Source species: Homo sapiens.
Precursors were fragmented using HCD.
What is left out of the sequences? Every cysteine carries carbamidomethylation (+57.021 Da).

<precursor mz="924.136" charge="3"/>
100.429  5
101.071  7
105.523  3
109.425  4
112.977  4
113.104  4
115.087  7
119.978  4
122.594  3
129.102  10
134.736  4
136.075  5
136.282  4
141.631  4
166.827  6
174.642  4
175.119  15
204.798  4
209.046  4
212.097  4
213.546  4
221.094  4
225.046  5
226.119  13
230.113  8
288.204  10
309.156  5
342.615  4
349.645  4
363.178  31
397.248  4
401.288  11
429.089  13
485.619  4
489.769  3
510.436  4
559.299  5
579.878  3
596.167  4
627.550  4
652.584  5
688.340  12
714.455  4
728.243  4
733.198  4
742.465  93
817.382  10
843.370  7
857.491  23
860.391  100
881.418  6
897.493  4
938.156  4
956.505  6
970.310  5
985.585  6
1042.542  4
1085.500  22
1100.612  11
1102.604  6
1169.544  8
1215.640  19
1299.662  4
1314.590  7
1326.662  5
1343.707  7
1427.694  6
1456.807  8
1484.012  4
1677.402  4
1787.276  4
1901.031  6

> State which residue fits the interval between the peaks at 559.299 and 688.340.
The spacing of 129.041 matches glutamate (E), whose residue mass is 129.043.

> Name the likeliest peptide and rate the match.
1. [+43.0058]-YRPVEGDPQTQLQDDKDPMLILR | 99%

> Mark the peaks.
101.071: imm. Q, 136.075: imm. Y, 175.119: y1, 226.119: PQ internal, 230.113: QT internal, 288.204: y2, 363.178: b2, 401.288: y3, 559.299: b4, 688.340: b5, 742.465: y6, 843.370: b7-NH3, 857.491: y7, 860.391: b7, 985.585: y8, 1085.500: b9, 1100.612: y9, 1215.640: y10, 1326.662: y11-NH3, 1343.707: y11, 1427.694: b12

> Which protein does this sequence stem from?
Single Ig IL-1-related receptor (SIGIRR, Q6IA17), residues 313 to 335.

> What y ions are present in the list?
y1, y2, y3, y6, y7, y8, y9, y10 and y11.

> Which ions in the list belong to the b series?
b2, b4, b5, b7, b9 and b12.

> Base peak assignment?
m/z 860.391, ion b7, the first 7 residues (YRPVEGD), charge 1+.